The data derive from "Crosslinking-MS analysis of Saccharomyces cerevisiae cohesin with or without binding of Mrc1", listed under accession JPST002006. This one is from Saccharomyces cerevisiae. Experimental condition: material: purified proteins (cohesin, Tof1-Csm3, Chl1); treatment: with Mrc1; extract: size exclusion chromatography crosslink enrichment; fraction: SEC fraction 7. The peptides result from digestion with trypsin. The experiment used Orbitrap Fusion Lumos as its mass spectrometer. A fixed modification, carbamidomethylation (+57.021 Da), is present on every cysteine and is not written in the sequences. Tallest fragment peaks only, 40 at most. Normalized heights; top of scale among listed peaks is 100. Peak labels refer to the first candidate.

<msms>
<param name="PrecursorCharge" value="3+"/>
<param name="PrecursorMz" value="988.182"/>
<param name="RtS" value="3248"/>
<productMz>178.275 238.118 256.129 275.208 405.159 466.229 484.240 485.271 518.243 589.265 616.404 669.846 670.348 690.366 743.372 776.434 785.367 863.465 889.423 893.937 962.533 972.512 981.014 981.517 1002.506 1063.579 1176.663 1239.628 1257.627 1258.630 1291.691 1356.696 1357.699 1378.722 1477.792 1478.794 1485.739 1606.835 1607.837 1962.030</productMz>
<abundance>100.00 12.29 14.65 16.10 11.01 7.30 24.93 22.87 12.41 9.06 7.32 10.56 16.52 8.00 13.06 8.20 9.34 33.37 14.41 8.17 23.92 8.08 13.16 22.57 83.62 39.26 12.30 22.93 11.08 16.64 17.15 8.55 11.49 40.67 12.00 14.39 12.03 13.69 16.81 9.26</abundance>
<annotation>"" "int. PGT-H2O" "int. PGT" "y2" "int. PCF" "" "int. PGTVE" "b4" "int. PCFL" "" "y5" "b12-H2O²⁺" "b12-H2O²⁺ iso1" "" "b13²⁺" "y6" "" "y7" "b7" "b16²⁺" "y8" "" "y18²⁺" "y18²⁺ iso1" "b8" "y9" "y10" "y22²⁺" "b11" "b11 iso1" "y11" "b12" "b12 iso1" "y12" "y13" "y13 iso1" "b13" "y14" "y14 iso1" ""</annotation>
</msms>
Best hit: KINEPCFLPGTVEVSDLTVSCELVKK
Posterior probability: 0.99
Elemental formula: C130H216N32O42S2
Explained intensity: 80%
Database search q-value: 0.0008
From protein: Topoisomerase 1-associated factor 1 (TOF1, P53840)
Residues: 900-925
Taxon: Saccharomyces cerevisiae
Precursor neutral mass: 2961.524 Da
Stretches of unproven order: K1-E4, P5-F7, P9-T11, E22-V24